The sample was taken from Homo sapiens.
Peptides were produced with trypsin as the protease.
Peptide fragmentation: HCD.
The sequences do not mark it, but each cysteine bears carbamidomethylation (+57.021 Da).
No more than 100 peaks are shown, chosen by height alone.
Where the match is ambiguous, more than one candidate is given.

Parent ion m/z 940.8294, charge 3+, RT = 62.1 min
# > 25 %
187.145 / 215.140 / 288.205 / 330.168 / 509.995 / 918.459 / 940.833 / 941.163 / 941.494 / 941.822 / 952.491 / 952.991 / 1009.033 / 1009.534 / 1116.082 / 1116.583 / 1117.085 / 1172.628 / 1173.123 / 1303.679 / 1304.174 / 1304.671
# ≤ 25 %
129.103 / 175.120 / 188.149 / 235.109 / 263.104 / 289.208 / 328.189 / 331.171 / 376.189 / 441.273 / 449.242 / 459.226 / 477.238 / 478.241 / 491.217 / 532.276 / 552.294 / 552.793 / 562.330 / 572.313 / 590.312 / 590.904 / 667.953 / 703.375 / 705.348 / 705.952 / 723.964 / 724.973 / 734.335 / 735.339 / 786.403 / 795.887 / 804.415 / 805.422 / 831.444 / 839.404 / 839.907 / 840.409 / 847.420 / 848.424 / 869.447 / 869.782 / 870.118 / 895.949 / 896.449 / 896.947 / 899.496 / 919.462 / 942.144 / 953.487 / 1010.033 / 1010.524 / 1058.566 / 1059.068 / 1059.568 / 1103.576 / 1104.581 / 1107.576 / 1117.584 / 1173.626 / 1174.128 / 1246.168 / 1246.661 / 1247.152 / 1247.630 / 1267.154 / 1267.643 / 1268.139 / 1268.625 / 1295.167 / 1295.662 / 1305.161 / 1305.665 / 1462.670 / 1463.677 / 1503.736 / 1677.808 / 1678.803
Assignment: TLDFIDVLLLSKDEDGKALSDEDIR - near certain
Mods: none
Molecular formula: C123H202N30O45
Theoretical neutral mass: 2819.4440 Da
Precursor mass error: +7.9 ppm
Matched intensity: 89%
Backbone bonds with an ion: 18 of 24
Protein match: Cytochrome P450 4F12 (CYP4F12, Q9HCS2)
Residues: 295-319
Species: Homo sapiens
Neutral mass: 2819.466 Da
Fragment ions: y1+ (175.120), a2+ (187.145), a2+ isotope (188.149), b2+ (215.140), internal DF-CO (235.109), internal DF (263.104), y2+ (288.205), y2+ isotope (289.208), internal IDV (328.189), b3+ (330.168), b3+ isotope (331.171), internal LDF (376.189), internal IDVL (441.273), a4+ (449.242), b4-H2O+ (459.226), b4+ (477.238), b4+ isotope (478.241), internal DFID (491.217), y4+ (532.276), y10++ (552.294), y10++ isotope (552.793), b5-H2O+ (572.313), b6+ (705.348), y6+ (734.335), y6+ isotope (735.339), b7-H2O+ (786.403), y14++ (795.887), b7+ (804.415), b7+ isotope (805.422), y15++ (839.404), y15++ isotope (839.907), y15++ 2nd isotope (840.409), y7+ (847.420), y7+ isotope (848.424), y23+++ (869.447), y23+++ isotope (869.782), y23+++ 2nd isotope (870.118), y16++ (895.949), y16++ isotope (896.449), y16++ 2nd isotope (896.947), b8-H2O+ (899.496), y8+ (918.459), y8+ isotope (919.462), precursor+++ (940.833), precursor+++ isotope (941.163), precursor+++ 2nd isotope (941.494), precursor+++ 3rd isotope (941.822), y17++ (952.491), y17++ isotope (952.991), y17++ 2nd isotope (953.487), y18++ (1009.033), y18++ isotope (1009.534), y18++ 2nd isotope (1010.033), y19++ (1058.566), y19++ isotope (1059.068), y19++ 2nd isotope (1059.568), y10+ (1103.576), y10+ isotope (1104.581), y20-NH3++ (1107.576), y20++ (1116.082), y20++ isotope (1116.583), y20++ 2nd isotope (1117.085), y20++ 3rd isotope (1117.584), y21++ (1172.628), y21++ isotope (1173.123), y21++ 2nd isotope (1173.626), y21++ 3rd isotope (1174.128), y22++ (1246.168), y22++ isotope (1246.661), y22++ 2nd isotope (1247.152), b23++ (1267.154), y23-NH3++ (1295.167), y23-NH3++ isotope (1295.662), y23++ (1303.679), y23++ isotope (1304.174), y23++ 2nd isotope (1304.671), y13+ (1462.670), y13+ isotope (1463.677), y15+ (1677.808), y15+ isotope (1678.803)